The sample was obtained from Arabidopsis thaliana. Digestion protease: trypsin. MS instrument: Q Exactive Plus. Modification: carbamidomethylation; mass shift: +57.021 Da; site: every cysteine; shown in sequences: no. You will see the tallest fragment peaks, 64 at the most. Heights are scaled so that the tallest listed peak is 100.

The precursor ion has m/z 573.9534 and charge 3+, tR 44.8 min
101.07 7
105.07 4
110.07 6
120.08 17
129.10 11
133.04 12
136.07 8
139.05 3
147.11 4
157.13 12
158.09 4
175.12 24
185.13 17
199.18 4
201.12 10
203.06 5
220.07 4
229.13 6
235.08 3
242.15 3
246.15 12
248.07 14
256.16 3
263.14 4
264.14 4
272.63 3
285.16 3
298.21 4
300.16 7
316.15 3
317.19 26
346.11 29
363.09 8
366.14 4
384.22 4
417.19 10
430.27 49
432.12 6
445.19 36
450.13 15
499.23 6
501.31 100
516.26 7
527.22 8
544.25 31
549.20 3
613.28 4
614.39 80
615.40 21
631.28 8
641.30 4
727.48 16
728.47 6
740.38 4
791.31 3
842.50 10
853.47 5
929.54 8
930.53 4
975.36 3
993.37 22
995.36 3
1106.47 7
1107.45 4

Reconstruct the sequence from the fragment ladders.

The 3+ precursor at m/z 573.9534 corresponds to a neutral mass of 1718.838 Da.

y series, reading in from the C-terminus, initial value water plus a proton (19.018):
y1 175.12: +156.10 = R
y2 246.15: +71.03 = A
y3 317.19: +71.04 = A
y4 430.27: +113.08 = L/I
y5 501.31: +71.04 = A
y6 614.39: +113.08 = L/I
y7 727.48: +113.09 = L/I
y8 842.50: +115.02 = D
y9 929.54: +87.04 = S
Remaining mass between the last y ion and MH+: 790.31 = a stretch that the mass alone does not identify

b series | from N-terminus | start H+ (1.007):
b? 346.11: +345.10 = a stretch that the mass alone does not identify
b? 445.19: +99.08 = V
b? 544.25: +99.06 = V
b? 631.28: +87.03 = S
b? 791.31: +160.03 = C(+57.02)
b? 993.37: +202.06 = a gap that fits A + M, or D + S (order open)
b? 1106.47: +113.10 = L/I

Sequence with mass gaps: <gap 345.10>VVSCSDLLALAAR. Read L as L or I.

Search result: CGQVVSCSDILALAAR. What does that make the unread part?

C[Carbamidomethyl]GQ accounts for the 345.10 gap (calc. 345.111).
Peptide mass: 1718.844 Da (calculated).

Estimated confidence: 0.99
Peak annotations:
101.07 imm Q
133.04 a1
157.13 internal LA-CO
158.09 y1-NH3
175.12 y1
185.13 internal LA
203.06 internal SD
220.07 internal SC-CO
229.13 y2-NH3
246.15 y2
248.07 internal SC
285.16 internal GQV
298.21 internal ILA
300.16 y3-NH3
316.15 internal SDI
317.19 y3
346.11 b3
363.09 internal CSD
384.22 internal GQVV
417.19 a4
430.27 y4
445.19 b4
450.13 internal SCSD
501.31 y5
516.26 a5
527.22 b5-NH3
544.25 b5
613.28 b6-H2O
614.39 y6
631.28 b6
727.48 y7
791.31 b7
842.50 y8
929.54 y9
975.36 b9-H2O
993.37 b9
1106.47 b10